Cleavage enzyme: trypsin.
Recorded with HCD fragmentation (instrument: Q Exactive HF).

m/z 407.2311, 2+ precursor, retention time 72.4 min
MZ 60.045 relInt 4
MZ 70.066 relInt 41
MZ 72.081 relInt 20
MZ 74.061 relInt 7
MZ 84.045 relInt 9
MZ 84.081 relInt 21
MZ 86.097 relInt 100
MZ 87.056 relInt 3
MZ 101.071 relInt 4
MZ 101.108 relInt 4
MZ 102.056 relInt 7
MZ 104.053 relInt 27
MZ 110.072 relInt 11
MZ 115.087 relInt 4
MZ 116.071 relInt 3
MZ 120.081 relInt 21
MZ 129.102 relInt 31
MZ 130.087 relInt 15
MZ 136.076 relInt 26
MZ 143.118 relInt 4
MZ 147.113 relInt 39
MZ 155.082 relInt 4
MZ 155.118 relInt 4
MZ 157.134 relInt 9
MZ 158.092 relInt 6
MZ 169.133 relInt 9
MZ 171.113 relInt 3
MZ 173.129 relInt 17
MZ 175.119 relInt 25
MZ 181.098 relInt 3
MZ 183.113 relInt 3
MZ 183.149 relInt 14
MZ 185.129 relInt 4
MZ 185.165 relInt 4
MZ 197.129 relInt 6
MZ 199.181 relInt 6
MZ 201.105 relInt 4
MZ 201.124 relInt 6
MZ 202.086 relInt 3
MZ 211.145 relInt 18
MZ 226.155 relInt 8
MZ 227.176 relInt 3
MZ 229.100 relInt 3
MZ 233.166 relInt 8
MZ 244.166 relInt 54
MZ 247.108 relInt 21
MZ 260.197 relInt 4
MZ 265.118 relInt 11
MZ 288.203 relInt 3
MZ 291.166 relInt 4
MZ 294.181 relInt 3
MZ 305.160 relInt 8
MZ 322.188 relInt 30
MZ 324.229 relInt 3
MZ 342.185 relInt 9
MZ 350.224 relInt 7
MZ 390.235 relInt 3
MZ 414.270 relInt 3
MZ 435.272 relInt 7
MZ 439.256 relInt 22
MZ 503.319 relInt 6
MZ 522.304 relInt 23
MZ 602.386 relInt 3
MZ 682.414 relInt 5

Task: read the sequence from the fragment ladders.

A precursor at m/z 407.2311 with charge 2+ means a neutral mass of 812.448 Da.

y ions: C-terminus first, starting mass water plus a proton (19.018):
y1 147.113: +128.095 = K
y2 244.166: +97.053 = P
y 682.414: +438.248 = an unread stretch
Final y -> MH+: 131.04 = M

b series (read from the N-terminus; start 1.007, a proton):
b2 229.100: +228.093 = a gap (could be D + L/I, or E + V, or M + P, or N + N, in either order)
b3 342.185: +113.085 = L/I

Between the cleavages of b 229.100 and y 682.414, by the precursor mass: 97.05 = P
Between the cleavages of b 342.185 and y 244.166, by the precursor mass: 228.11 = a gap (could be D + L/I, or E + V, or M + P, in either order)

From these steps alone: MPL[228.11]PK. L is written for L/I.

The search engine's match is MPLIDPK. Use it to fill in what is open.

228.11: ID, 228.111 by calculation
Total: 812.447 Da calculated, 812.448 Da from the precursor.

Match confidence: highly likely
Fragment matches:
ion	m/z
P immonium	70.066
K-NH3 immonium	84.081
L/I immonium	86.097
K immonium	101.108
M immonium	104.053
y1-H2O	129.102
y1-NH3	130.087
y1	147.113
a2	201.105
y2-H2O	226.155
b2	229.100
y2	244.166
PLI internal	324.229
b3	342.185
PLID internal	439.256
y6	682.414